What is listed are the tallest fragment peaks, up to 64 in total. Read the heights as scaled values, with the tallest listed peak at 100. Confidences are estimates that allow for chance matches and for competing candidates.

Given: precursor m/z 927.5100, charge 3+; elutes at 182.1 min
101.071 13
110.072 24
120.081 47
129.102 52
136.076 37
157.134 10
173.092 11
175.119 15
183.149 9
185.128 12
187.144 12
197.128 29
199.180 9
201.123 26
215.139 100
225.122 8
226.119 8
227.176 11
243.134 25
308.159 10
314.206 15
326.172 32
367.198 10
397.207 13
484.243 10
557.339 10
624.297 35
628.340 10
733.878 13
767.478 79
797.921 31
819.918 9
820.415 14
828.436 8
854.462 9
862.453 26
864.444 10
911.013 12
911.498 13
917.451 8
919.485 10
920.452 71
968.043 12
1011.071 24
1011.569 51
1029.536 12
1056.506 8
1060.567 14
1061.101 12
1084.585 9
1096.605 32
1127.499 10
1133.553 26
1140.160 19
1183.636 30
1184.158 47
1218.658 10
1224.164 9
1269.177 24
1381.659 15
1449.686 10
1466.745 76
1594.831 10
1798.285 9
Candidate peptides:
1) EITASSAVSILIKPEQETDPLPVVSR as its M+1 isotope, very likely
Molecular formula: C122H207N31O42
Matched intensity: 42%
Protein: Sorting nexin-29 (SNX29, Q8TEQ0)
Location: 220-245
Peak identities:
215.139 → a2
767.478 → y7
1466.745 → y13
1011.569 → y18(2+) isotope
326.172 → b3-18
797.921 → y14(2+)
243.134 → b2
1011.071 → y18(2+)
1269.177 → y24(2+)
175.119 → y1
314.206 → int SIL
101.071 → Q immonium
397.207 → b4-18
733.878 → y13(2+)
911.013 → y16(2+)
484.243 → b5-18
1594.831 → y14
557.339 → y5
1218.658 → y23(2+)
854.462 → y15(2+)
225.122 → b2-18

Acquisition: Sample: Homo sapiens. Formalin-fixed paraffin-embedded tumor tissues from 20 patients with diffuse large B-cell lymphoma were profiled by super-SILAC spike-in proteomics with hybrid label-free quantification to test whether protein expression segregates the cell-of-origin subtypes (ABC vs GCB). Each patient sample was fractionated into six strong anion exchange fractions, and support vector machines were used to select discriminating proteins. The sample: material: formalin-fixed paraffin-embedded tumor tissue; clinical group: diffuse large B-cell lymphoma; mixed: patient tumor and super-SILAC cell line standard; extract: tryptic peptides, strong anion exchange fractionation. The proteins had been digested by trypsin. Fragmentation: HCD.